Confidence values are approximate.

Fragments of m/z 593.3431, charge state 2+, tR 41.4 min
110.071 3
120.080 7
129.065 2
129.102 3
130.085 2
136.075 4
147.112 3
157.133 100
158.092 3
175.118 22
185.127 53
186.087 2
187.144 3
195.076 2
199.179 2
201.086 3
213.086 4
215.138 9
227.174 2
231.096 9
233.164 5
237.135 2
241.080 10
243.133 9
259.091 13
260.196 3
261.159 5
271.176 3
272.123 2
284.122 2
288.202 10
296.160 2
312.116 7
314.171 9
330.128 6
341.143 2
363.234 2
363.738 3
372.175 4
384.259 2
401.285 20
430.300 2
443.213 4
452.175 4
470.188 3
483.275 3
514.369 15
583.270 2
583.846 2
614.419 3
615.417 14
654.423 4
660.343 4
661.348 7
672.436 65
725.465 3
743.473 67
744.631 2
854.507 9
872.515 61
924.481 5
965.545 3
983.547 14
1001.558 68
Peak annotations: 175.118 y1 | 288.202 y2 | 401.285 y3 | 514.369 y4 | 615.417 y5 | 672.436 y6 | 743.473 y7 | 872.515 y8 | 1001.558 y9 | 185.127 b2 | 314.171 b3 | 443.213 b4 | 158.092 y1-NH3 | 271.176 y2-NH3 | 384.259 y3-NH3 | 654.423 y6-H2O | 725.465 y7-H2O | 363.234 y7-H2O++ | 854.507 y8-H2O | 983.547 y9-H2O | 296.160 b3-H2O | 157.133 a2 | 129.065 internal AG | 187.144 internal TI-CO | 199.179 internal IL-CO | 201.086 internal EA | 215.138 internal TI | 227.174 internal IL | 231.096 internal EE-CO | 241.080 internal EE-H2O | 243.133 internal LE | 259.091 internal EE | 312.116 internal EEA-H2O | 330.128 internal EEA | 372.175 internal LEE
What it could be:
1. ALEEAGTILLR: high
Modified residues: none | Molecular formula: C52H92N14O17 | Bonds covered: 9 of 10 | Taxon: Homo sapiens | Observed mass: 1184.672 Da | Stretches of unproven order: A1-L2

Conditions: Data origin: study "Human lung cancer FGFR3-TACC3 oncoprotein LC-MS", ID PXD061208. Species of origin: Homo sapiens. Sample conditions: strain: A549; material: cell lysate immunoprecipitate; genotype: FGFR3 overexpression; extract: anti-FLAG immunoprecipitation. Protein digestion was performed with trypsin. Instrument and fragmentation method: Orbitrap Exploris 480, HCD.